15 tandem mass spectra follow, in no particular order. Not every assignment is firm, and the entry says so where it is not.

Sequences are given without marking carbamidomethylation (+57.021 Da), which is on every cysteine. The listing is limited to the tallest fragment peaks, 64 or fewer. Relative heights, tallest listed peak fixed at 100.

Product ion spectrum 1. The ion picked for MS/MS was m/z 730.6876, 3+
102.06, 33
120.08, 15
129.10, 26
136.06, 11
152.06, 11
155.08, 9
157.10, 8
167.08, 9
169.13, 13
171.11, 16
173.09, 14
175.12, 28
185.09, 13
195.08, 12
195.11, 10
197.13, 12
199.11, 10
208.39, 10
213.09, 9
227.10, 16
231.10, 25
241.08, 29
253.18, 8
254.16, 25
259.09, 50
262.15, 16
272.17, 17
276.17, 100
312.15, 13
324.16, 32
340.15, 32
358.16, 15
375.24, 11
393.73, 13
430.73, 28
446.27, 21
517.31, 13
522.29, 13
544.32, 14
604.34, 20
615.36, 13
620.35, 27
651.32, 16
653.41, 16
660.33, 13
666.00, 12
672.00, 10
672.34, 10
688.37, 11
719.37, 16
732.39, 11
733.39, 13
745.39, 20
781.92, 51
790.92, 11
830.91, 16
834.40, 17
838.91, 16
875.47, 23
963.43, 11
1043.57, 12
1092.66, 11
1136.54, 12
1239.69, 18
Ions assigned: {"175.12": "y(1) +R", "272.17": "y(2) +P", "544.32": "y(5) +GSK", "615.36": "y(6) +A", "875.47": "y(8) +PY", "830.91": "y(15)²⁺", "259.09": "b(2) +EE", "358.16": "b(3) +V", "254.16": "y(2)-H2O", "1043.57": "y(10)-H3PO4", "522.29": "y(10)-H3PO4²⁺", "1239.69": "y(12)-H3PO4", "620.35": "y(12)-H3PO4²⁺", "660.33": "y(12)-H2O²⁺", "733.39": "y(14)-H3PO4²⁺", "781.92": "y(15)-H3PO4²⁺", "241.08": "b(2)-H2O", "340.15": "b(3)-H2O", "102.06": "a(1)", "231.10": "a(2)", "324.16": "internal PPE"}
Likeliest peptide: EEVATPPEPVVS[+79.9663]PYAGSKPR, probability 99%
Precursor mass error: +0.2 ppm
Explained intensity: 43%
Cleavages seen: 8 of 19
Protein: NTF2 domain-containing protein (NCU09259, Q7SF51)
Precursor neutral mass: 2189.041 Da

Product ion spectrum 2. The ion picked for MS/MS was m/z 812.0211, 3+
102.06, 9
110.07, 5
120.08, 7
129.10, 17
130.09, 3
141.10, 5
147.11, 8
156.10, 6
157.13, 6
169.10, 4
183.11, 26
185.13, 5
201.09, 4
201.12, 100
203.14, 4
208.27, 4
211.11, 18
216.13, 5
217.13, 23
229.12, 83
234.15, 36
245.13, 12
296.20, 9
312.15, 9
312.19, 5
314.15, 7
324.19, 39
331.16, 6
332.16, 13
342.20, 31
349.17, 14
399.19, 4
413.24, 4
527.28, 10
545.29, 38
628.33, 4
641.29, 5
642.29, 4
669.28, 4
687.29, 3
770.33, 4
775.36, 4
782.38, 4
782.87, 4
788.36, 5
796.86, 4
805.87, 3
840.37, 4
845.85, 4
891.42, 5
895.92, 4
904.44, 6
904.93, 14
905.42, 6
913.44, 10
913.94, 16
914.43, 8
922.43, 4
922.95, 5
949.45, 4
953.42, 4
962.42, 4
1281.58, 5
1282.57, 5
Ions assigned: {"147.11": "y(1) +K", "234.15": "y(2) +S", "349.17": "y(3) +D", "545.29": "y(5) +PV", "229.12": "b(2) +EV", "342.20": "b(3) +L", "413.24": "b(4) +A", "129.10": "y(1)-H2O", "130.09": "y(1)-NH3", "216.13": "y(2)-H2O", "331.16": "y(3)-H2O", "527.28": "y(5)-H2O", "628.33": "y(6)-H3PO4", "962.42": "y(17)-H3PO4²⁺", "211.11": "b(2)-H2O", "324.19": "b(3)-H2O", "102.06": "a(1)", "201.12": "a(2)", "141.10": "internal AP-CO", "157.13": "internal LA-CO", "169.10": "internal AP", "185.13": "internal LA", "217.13": "internal PF-CO", "245.13": "internal PF", "312.15": "internal PVD", "399.19": "internal PVDS", "110.07": "H immonium", "120.08": "F immonium"}
Likeliest peptide: EVLAPFS[+79.9663]MSHTNGRTT[+79.9663]PVDSK, probability 30%; EVLAPFSMS[+79.9663]HTNGRTT[+79.9663]PVDSK, probability 20%; EVLAPFSMSHT[+79.9663]NGRTT[+79.9663]PVDSK, probability 15%; EVLAPFSMSHTNGRT[+79.9663]T[+79.9663]PVDSK, probability 10%
The peaks do not settle the modification site.
Precursor neutral mass: 2433.041 Da

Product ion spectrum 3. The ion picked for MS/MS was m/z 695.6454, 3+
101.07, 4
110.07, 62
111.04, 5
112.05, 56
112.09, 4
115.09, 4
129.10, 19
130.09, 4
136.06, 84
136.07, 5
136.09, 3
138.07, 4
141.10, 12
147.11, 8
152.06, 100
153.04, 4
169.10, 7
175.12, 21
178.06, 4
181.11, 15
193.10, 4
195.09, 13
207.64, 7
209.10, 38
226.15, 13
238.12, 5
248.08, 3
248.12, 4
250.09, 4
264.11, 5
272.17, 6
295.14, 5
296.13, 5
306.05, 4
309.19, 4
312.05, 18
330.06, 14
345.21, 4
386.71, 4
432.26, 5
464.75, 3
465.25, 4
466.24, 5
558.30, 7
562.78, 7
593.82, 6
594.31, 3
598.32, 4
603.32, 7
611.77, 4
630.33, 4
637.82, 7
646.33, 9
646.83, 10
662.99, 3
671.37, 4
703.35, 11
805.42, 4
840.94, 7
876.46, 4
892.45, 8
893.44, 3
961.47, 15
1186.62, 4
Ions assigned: {"175.12": "y(1) +R", "603.32": "y(6)", "805.42": "y(8) +TT", "892.45": "y(9) +S", "209.10": "b(2) +HA", "296.13": "b(3) +S", "466.24": "b(5) +LG", "961.47": "y(10)-H3PO4", "1186.62": "y(12)-H3PO4", "593.82": "y(12)-H3PO4²⁺", "703.35": "b(8)-H3PO4", "464.75": "b(10)-H3PO4²⁺", "181.11": "a(2)", "662.99": "precursor-H3PO4³⁺", "101.07": "Q immonium", "110.07": "H immonium", "112.09": "R-NH3 immonium", "465.25": "b(10)-H3PO4²⁺ 13C"}
Likeliest peptide: HASLGPGT[+79.9663]PKS[+79.9663]STTSGGVQR, probability 85%
Precursor mass error: +2.6 ppm
Explained intensity: 30%
Cleavages seen: 7 of 19
Protein: Chromatin modification-related protein (NCU02796, V5IQP9)
Precursor neutral mass: 2083.914 Da

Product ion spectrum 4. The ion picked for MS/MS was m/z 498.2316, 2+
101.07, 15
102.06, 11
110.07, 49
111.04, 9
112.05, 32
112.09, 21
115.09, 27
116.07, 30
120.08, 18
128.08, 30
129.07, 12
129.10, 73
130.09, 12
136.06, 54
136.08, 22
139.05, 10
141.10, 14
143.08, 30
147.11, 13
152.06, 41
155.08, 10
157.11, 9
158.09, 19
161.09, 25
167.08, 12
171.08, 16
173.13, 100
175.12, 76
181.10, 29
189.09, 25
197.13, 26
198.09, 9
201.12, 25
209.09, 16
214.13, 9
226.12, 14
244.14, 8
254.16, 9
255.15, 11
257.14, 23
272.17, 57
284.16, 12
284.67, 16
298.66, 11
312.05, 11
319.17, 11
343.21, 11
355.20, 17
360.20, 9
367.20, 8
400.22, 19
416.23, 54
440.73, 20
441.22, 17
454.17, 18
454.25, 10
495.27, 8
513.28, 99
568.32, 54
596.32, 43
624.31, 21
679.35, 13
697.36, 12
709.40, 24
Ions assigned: {"175.12": "y(1) +R", "319.17": "y(3) +GS", "416.23": "y(4) +P", "513.28": "y(5) +P", "257.14": "y(5)²⁺", "189.09": "b(2) +ST", "157.11": "y(1)-H2O", "158.09": "y(1)-NH3", "244.14": "y(2)-H2O", "495.27": "y(5)-H2O", "596.32": "y(6)-H3PO4", "298.66": "y(6)-H3PO4²⁺", "709.40": "y(7)-H3PO4", "355.20": "y(7)-H3PO4²⁺", "171.08": "b(2)-H2O", "284.16": "b(3)-H2O", "161.09": "a(2)", "112.09": "R-NH3 immonium"}
Likeliest peptide: STLT[+79.9663]PPGSR, probability 99%
Precursor mass error: +0.2 ppm
Explained intensity: 32%
Cleavages seen: 5 of 8
Protein: TRAPP complex protein TRS85 (NCU05213, Q7S9C1)
Precursor neutral mass: 994.449 Da

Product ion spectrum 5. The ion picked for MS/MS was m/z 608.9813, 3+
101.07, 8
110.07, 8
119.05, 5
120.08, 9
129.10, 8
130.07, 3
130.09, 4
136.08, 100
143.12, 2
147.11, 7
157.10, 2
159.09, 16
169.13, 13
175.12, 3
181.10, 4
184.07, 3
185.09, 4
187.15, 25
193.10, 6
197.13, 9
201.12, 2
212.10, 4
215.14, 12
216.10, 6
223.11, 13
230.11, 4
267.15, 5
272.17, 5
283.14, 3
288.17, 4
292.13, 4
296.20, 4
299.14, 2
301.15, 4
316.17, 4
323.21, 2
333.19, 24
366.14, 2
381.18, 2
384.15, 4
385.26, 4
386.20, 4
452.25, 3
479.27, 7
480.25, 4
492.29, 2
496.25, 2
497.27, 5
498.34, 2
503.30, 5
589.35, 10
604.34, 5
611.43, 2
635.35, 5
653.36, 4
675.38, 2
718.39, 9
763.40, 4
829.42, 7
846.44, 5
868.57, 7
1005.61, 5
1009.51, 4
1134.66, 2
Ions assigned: {"147.11": "y(1) +K", "333.19": "y(2) +W", "503.30": "y(4) +GI", "604.34": "y(5) +T", "718.39": "y(6) +N", "1009.51": "y(8) +YQ", "230.11": "b(2) +QT", "301.15": "b(3) +A", "497.27": "b(5) +PV", "653.36": "b(7) +VG", "129.10": "y(1)-H2O", "130.09": "y(1)-NH3", "316.17": "y(2)-NH3", "829.42": "y(7)-NH3", "496.25": "y(8)-H2O²⁺", "212.10": "b(2)-H2O", "283.14": "b(3)-H2O", "381.18": "b(4)-NH3", "479.27": "b(5)-H2O", "480.25": "b(5)-NH3", "635.35": "b(7)-H2O", "101.07": "a(1)", "157.10": "internal VG", "169.13": "internal PV-CO", "197.13": "internal PV", "216.10": "internal NT", "292.13": "internal YQ", "296.20": "internal PVV", "386.20": "internal NTGI", "136.08": "Y immonium", "159.09": "W immonium"}
Likeliest peptide: QTAPVVGYYQNTGIWK, probability 99%
Precursor mass error: +0.8 ppm
Explained intensity: 63%
Cleavages seen: 10 of 15
Protein: Adenylate kinase (adk-1, Q9HE76)
Precursor neutral mass: 1823.922 Da

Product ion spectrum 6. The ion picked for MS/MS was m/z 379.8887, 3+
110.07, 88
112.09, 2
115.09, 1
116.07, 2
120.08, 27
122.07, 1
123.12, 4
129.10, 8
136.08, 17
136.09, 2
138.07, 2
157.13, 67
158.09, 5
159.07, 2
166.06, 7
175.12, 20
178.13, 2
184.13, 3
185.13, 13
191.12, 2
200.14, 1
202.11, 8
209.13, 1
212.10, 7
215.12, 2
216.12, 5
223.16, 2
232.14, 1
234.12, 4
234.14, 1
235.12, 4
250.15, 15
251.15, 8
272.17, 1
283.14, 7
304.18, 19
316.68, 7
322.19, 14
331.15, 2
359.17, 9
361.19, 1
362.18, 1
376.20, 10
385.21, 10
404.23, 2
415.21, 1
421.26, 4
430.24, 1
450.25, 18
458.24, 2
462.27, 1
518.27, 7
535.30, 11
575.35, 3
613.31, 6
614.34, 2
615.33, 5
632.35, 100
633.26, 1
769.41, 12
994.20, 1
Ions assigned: {"175.12": "y(1) +R", "421.26": "y(3) +FV", "535.30": "y(4) +N", "632.35": "y(5) +P", "316.68": "y(5)²⁺", "769.41": "y(6) +H", "385.21": "y(6)²⁺", "185.13": "b(2) +AL", "158.09": "y(1)-NH3", "404.23": "y(3)-NH3", "518.27": "y(4)-NH3", "615.33": "y(5)-NH3", "157.13": "a(2)", "212.10": "internal PN", "223.16": "internal IH-CO", "235.12": "internal HP", "251.15": "internal IH", "322.19": "internal AIH", "359.17": "internal PNF", "458.24": "internal PNFV", "110.07": "H immonium", "112.09": "R-NH3 immonium", "120.08": "F immonium"}
Likeliest peptide: ALAIHPNFVR, probability 98%
Precursor mass error: -1.0 ppm
Explained intensity: 72%
Cleavages seen: 6 of 9
Protein: Peroxisomal targeting signal receptor (pex5, Q7SH09)
Precursor neutral mass: 1136.644 Da

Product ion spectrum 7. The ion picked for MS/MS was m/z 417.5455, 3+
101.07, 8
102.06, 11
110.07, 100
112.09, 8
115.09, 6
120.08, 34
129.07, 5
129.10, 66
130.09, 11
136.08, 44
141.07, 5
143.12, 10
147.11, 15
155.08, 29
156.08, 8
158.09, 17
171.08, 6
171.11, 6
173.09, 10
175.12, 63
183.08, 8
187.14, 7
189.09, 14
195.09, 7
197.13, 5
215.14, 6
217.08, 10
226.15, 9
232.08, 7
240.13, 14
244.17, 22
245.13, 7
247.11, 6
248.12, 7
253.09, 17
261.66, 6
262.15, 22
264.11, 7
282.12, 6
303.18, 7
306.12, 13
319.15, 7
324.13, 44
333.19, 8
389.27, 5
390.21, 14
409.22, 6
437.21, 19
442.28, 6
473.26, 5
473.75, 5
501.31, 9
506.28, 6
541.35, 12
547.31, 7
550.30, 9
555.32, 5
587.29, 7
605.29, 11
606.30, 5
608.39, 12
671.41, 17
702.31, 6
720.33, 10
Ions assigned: {"147.11": "y(1) +K", "244.17": "y(2) +P", "501.31": "y(4) +EK", "671.41": "y(6) +GL", "129.10": "y(1)-H2O", "130.09": "y(1)-NH3", "226.15": "y(2)-H2O", "409.22": "y(7)-NH3²⁺", "473.26": "y(8)-H2O²⁺", "473.75": "y(8)-NH3²⁺", "183.08": "b(2)-H2O", "102.06": "a(1)", "173.09": "a(2)", "136.08": "Y immonium"}
Likeliest peptide: EASEYGLEKPK, probability 90%
Precursor mass error: -3.5 ppm
Explained intensity: 26%
Cleavages seen: 4 of 10
Protein: Sulfite reductase [NADPH] subunit beta (cys-4, Q7S8U6)
Precursor neutral mass: 1249.615 Da

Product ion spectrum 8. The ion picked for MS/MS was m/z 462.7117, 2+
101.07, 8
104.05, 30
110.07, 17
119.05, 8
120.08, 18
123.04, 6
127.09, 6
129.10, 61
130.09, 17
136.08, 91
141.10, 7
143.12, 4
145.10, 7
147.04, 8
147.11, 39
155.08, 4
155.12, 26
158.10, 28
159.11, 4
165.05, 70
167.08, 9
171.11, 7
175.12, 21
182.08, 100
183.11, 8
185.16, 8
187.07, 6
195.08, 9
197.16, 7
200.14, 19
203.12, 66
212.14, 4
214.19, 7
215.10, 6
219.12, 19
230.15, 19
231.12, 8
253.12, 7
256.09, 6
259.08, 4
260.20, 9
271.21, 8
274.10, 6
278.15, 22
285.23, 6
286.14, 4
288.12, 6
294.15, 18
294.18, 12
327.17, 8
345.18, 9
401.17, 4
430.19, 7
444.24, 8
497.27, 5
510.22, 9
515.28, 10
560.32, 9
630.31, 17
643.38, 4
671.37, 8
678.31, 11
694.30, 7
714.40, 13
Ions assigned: {"147.11": "y(1) +K", "294.15": "y(2) +M[+15.9949]", "694.30": "y(6)", "231.12": "b(2) +MV", "129.10": "y(1)-H2O", "130.09": "y(1)-NH3", "230.15": "y(2)-CH4SO", "345.18": "y(3)-CH4SO", "444.24": "y(4)-CH4SO", "630.31": "y(6)-CH4SO", "203.12": "a(2)", "104.05": "M immonium"}
Likeliest peptide: MVADVDM[+15.9949]K, probability 80%; M[+15.9949]VADVDMK, probability 5%
The peaks do not settle the modification site.
Protein: Elongation factor 3 (NCU07922, Q7S9Z6)
Precursor neutral mass: 923.409 Da

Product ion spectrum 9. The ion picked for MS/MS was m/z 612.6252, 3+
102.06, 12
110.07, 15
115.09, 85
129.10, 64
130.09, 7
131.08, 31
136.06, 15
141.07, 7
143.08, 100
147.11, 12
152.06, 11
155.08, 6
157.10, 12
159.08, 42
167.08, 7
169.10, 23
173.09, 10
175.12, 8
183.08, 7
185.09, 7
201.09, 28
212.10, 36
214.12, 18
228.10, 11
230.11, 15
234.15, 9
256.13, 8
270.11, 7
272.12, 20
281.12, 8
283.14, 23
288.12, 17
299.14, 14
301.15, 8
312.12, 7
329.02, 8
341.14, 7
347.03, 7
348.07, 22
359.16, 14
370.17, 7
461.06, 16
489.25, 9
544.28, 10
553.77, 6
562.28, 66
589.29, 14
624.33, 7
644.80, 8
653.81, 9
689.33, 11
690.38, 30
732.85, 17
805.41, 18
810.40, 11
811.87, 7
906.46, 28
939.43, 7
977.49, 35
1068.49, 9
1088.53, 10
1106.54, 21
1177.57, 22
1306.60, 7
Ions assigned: {"147.11": "y(1) +K", "234.15": "y(2) +S", "562.28": "y(6)", "690.38": "y(7) +K", "805.41": "y(8) +D", "906.46": "y(9) +T", "977.49": "y(10) +A", "489.25": "y(10)²⁺", "1106.54": "y(11) +E", "553.77": "y(11)²⁺", "1177.57": "y(12) +A", "589.29": "y(12)²⁺", "653.81": "y(13)²⁺ +E", "689.33": "y(14)²⁺ +A", "732.85": "y(15)²⁺ +S", "811.87": "y(17)²⁺ +SA", "143.08": "b(2) +AA", "214.12": "b(3) +A", "301.15": "b(4) +S", "129.10": "y(1)-H2O", "130.09": "y(1)-NH3", "544.28": "y(6)-H2O", "1088.53": "y(11)-H2O", "644.80": "y(13)-H2O²⁺", "283.14": "b(4)-H2O", "115.09": "a(2)", "131.08": "internal AS-CO", "141.07": "internal AS-H2O", "155.08": "internal AT-H2O", "157.10": "internal PS-CO", "159.08": "internal AS", "167.08": "internal PS-H2O", "173.09": "internal AT", "183.08": "internal AE-H2O", "185.09": "internal PS", "201.09": "internal AE", "212.10": "internal AAS-H2O", "230.11": "internal AAS", "270.11": "internal SAE-H2O", "272.12": "internal AEA", "288.12": "internal SAE", "359.16": "internal ASAE", "102.06": "E immonium"}
Likeliest peptide: AAASASAEAEATDKPSGSSK, probability 99%
Precursor mass error: -0.4 ppm
Explained intensity: 80%
Cleavages seen: 15 of 19
Protein: HMG box domain-containing protein (NCU07568, Q7S1Y5)
Precursor neutral mass: 1834.854 Da

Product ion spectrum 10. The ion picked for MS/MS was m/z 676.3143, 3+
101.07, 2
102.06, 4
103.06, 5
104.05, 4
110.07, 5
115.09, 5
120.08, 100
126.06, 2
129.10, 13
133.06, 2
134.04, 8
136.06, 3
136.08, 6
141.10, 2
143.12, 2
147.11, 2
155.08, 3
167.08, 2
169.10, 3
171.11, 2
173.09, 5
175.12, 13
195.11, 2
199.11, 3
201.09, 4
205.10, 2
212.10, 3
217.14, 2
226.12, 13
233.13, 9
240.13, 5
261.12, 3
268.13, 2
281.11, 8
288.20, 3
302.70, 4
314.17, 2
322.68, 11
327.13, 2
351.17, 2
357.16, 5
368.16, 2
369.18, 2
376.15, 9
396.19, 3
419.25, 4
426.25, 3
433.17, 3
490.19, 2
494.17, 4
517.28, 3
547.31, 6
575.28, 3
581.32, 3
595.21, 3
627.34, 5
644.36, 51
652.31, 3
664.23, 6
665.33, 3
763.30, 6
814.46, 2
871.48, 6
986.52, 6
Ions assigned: {"175.12": "y(1) +R", "288.20": "y(2) +L", "419.25": "y(3) +M", "547.31": "y(4) +Q", "644.36": "y(5) +P", "322.68": "y(5)²⁺", "814.46": "y(7) +GI", "871.48": "y(8) +G", "986.52": "y(9) +D", "199.11": "b(2) +TP", "595.21": "b(5) +S[+79.9663]TQ", "314.17": "y(5)-NH3²⁺", "268.13": "b(3)-H3PO4", "369.18": "b(4)-H3PO4", "664.23": "b(6)-H2O", "763.30": "b(7)-H2O", "171.11": "a(2)", "357.16": "internal PQM", "376.15": "internal PYD", "433.17": "internal PYDG", "490.19": "internal PYDGG", "494.17": "internal PS[+79.9663]TQ", "101.07": "Q immonium", "104.05": "M immonium", "136.08": "Y immonium"}
Likeliest peptide: TPS[+79.9663]TQSVPYDGGIPQMLR, probability 70%; TPST[+79.9663]QSVPYDGGIPQMLR, probability 15%; T[+79.9663]PSTQSVPYDGGIPQMLR, probability 10%
The peaks do not settle the modification site.
Protein: LIM zinc-binding domain-containing protein (NCU06668, Q1K6Y8)
Precursor neutral mass: 2025.921 Da

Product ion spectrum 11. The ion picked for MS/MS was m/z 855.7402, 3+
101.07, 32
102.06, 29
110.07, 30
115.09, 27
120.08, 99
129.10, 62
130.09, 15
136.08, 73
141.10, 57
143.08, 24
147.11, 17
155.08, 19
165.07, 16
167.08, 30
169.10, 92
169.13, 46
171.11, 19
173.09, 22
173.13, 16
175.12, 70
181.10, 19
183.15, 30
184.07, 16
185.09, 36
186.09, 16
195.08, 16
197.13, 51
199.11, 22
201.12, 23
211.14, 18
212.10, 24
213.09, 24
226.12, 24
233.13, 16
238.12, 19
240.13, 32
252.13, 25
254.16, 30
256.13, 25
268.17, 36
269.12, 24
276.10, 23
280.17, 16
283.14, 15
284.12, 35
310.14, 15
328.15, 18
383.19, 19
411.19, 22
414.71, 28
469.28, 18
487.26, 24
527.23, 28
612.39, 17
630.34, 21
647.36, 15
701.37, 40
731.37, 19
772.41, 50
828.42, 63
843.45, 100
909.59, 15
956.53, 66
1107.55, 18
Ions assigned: {"175.12": "y(1) +R", "630.34": "y(6)", "701.37": "y(7) +A", "772.41": "y(8) +A", "843.45": "y(9) +A", "956.53": "y(10) +I", "186.09": "b(2) +AN", "269.12": "b(3)-H3PO4", "101.07": "Q immonium", "110.07": "H immonium"}
Likeliest peptide: ANT[+79.9663]ISHVDTTTM[+15.9949]QLIAAANAQAAR, probability 45%; ANTIS[+79.9663]HVDTTTM[+15.9949]QLIAAANAQAAR, probability 30%; ANTISHVDT[+79.9663]TTM[+15.9949]QLIAAANAQAAR, probability 5%
The peaks do not settle the modification site.
Protein: C2H2 transcription factor (NCU09496, Q7S009)
Precursor neutral mass: 2564.199 Da

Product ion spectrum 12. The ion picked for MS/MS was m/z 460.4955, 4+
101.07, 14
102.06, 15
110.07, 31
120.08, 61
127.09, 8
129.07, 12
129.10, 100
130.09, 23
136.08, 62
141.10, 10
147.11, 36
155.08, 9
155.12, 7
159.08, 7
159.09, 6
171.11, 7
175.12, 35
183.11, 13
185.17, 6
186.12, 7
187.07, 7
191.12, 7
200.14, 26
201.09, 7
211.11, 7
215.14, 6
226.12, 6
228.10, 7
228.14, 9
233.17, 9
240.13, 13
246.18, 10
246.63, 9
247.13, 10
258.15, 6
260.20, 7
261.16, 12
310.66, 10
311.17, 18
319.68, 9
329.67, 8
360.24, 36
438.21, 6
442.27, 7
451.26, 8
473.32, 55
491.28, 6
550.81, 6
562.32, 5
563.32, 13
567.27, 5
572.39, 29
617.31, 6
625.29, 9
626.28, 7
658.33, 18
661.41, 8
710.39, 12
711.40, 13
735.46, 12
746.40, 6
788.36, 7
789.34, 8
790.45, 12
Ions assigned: {"147.11": "y(1) +K", "261.16": "y(2) +N", "746.40": "y(6)", "228.14": "b(2) +NL", "129.10": "y(1)-H2O", "130.09": "y(1)-NH3", "211.11": "b(2)-NH3", "200.14": "a(2)", "101.07": "Q immonium", "102.06": "E immonium"}
Likeliest peptide: NLEQGPTGPAKDKLENK, probability 90%
Precursor mass error: -0.3 ppm
Explained intensity: 26%
Cleavages seen: 4 of 16
Protein: FK506-binding protein 4 (fkr-4, Q7SCN0)
Precursor neutral mass: 1837.953 Da

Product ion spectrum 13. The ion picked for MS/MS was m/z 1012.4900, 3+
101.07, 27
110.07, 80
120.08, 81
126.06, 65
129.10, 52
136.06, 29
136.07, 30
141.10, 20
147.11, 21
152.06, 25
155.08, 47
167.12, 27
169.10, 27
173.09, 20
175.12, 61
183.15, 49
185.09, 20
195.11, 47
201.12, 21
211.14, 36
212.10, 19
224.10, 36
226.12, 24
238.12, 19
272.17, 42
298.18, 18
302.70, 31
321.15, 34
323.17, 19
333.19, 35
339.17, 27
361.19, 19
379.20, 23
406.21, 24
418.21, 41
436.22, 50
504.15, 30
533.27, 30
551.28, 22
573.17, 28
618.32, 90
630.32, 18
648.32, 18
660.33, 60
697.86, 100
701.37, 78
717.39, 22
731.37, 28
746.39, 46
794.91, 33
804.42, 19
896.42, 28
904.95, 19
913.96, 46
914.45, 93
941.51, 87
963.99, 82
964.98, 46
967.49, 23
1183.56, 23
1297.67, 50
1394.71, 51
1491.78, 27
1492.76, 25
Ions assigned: {"175.12": "y(1) +R", "333.19": "y(3) +GT", "660.33": "y(6) +PTE", "731.37": "y(7) +A", "941.51": "y(9) +PL", "1297.67": "y(13)", "1394.71": "y(14) +P", "697.86": "y(14)²⁺", "1491.78": "y(15) +P", "746.39": "y(15)²⁺", "794.91": "y(16)²⁺ +P", "963.99": "y(20)²⁺", "504.15": "b(5)-NH3", "914.45": "b(10)-H3PO4", "101.07": "a(1)", "339.17": "internal PPSG", "379.20": "internal PPPS", "436.22": "internal PPPSG", "533.27": "internal PPPSGP", "120.08": "F immonium"}
Likeliest peptide: QGT[+79.9663]PGSVTGFPPPSGPPPPGMAPLAPTEGTR, probability 65%; QGTPGS[+79.9663]VTGFPPPSGPPPPGMAPLAPTEGTR, probability 15%; QGTPGSVT[+79.9663]GFPPPSGPPPPGMAPLAPTEGTR, probability 10%
The peaks do not settle the modification site.
Protein: Rho guanyl nucleotide exchange factor (cdc24, Q7S4Y3)
Precursor neutral mass: 3034.448 Da

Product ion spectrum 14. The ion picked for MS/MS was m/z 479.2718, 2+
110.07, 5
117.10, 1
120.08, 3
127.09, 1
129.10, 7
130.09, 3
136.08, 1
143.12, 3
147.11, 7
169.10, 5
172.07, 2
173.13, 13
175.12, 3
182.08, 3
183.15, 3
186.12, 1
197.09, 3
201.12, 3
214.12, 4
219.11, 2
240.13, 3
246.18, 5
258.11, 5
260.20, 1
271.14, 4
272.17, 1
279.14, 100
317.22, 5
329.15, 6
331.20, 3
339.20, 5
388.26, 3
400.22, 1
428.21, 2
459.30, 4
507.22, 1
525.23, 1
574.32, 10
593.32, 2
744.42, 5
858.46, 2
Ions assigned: {"147.11": "y(1) +K", "246.18": "y(2) +V", "317.22": "y(3) +A", "388.26": "y(4) +A", "459.30": "y(5) +A", "574.32": "y(6) +D", "744.42": "y(8) +GI", "858.46": "y(9) +N", "214.12": "b(2) +VN", "271.14": "b(3) +G", "129.10": "y(1)-H2O", "130.09": "y(1)-NH3", "197.09": "b(2)-NH3", "186.12": "a(2)", "258.11": "internal DAA", "329.15": "internal DAAA"}
Likeliest peptide: VNGIDAAAVK, probability 99%
Precursor mass error: -0.1 ppm
Explained intensity: 31%
Cleavages seen: 9 of 9
Protein: Pyruvate dehydrogenase X component (NCU00050, Q7RWS2)
Precursor neutral mass: 956.529 Da

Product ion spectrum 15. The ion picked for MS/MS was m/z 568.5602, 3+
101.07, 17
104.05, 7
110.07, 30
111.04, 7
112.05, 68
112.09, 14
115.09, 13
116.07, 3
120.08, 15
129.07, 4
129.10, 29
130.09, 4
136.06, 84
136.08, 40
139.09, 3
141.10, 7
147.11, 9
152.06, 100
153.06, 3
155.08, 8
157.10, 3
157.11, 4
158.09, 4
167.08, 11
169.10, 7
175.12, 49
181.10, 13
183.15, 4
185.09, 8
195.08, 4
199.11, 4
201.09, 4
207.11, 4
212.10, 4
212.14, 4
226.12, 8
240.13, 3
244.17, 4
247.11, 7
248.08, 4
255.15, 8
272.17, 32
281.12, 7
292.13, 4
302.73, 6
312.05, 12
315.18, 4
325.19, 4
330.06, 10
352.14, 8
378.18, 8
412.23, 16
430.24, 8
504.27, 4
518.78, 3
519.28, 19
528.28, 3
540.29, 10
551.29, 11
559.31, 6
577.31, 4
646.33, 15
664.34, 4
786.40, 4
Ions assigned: {"175.12": "y(1) +R", "272.17": "y(2) +P", "430.24": "y(4) +AS", "577.31": "y(5) +F", "157.11": "y(1)-H2O", "158.09": "y(1)-NH3", "255.15": "y(2)-NH3", "412.23": "y(4)-H2O", "207.11": "y(4)-NH3²⁺", "559.31": "y(5)-H2O", "646.33": "y(6)-H3PO4", "101.07": "Q immonium", "104.05": "M immonium", "110.07": "H immonium", "112.09": "R-NH3 immonium", "120.08": "F immonium"}
Likeliest peptide: MM[+15.9949]HSNSQQS[+79.9663]FASPR, probability 40%; M[+15.9949]MHSNSQQS[+79.9663]FASPR, probability 35%; M[+15.9949]MHSNS[+79.9663]QQSFASPR, probability 10%
The peaks do not settle the modification site.
Protein: LsmAD domain-containing protein (NCU05400, Q1K8R9)
Precursor neutral mass: 1702.659 Da

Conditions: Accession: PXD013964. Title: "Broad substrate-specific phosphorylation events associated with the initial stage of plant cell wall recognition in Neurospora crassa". The origin of the sample is Neurospora crassa. The proteins were cleaved with trypsin. Measurements were performed with Q Exactive as the instrument.